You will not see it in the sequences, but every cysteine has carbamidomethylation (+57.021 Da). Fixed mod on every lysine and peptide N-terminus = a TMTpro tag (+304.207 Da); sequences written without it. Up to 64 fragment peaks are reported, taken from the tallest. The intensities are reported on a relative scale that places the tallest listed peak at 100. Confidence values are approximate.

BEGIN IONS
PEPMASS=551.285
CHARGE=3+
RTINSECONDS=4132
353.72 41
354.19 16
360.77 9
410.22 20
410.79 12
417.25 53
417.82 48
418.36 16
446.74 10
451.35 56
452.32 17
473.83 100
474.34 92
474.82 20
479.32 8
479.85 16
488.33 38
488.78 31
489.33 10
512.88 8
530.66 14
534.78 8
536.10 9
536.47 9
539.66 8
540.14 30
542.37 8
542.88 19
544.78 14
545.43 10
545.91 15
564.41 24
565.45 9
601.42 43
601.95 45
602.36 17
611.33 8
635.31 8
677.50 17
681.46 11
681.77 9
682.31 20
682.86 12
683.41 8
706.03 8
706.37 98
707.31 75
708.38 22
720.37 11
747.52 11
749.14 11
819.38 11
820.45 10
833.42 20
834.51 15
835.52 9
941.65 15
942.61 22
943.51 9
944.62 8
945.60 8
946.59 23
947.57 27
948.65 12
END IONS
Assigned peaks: {"706.37": "y(5)", "353.72": "y(5)^2", "819.38": "y(6)", "410.22": "y(6)^2", "720.37": "b(4)", "833.42": "b(5)", "417.25": "b(5)^2", "946.59": "b(6)", "473.83": "b(6)^2", "682.31": "b(9)^2", "545.43": "precursor-H2O^3"}
Candidates, best first: {"ACLALLPCCNR": "90%"}
PTMs: only the fixed ones | Chemical formula: C62[13C]7H119N19[15N]2O19S3 | Monoisotopic mass: 1650.8329 Da | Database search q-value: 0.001 | Order taken from the database: A1-A4, P7-C9, N10-R11

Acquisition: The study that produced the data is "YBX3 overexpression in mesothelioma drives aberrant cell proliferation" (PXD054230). The sample was obtained from Homo sapiens. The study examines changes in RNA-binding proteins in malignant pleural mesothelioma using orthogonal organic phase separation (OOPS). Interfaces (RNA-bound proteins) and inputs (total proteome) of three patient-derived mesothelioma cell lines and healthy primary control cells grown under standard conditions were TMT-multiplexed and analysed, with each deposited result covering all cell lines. Sample conditions: material: cultured cells; mixed conditions: mesothelioma patient-derived cell lines 7T, 8T, 13T and healthy primary control cells. Peptides were generated by digestion with trypsin. Instrument = Orbitrap Fusion Lumos; fragmentation = CID. Fragment masses are of low resolution, good to about 0.5 m/z.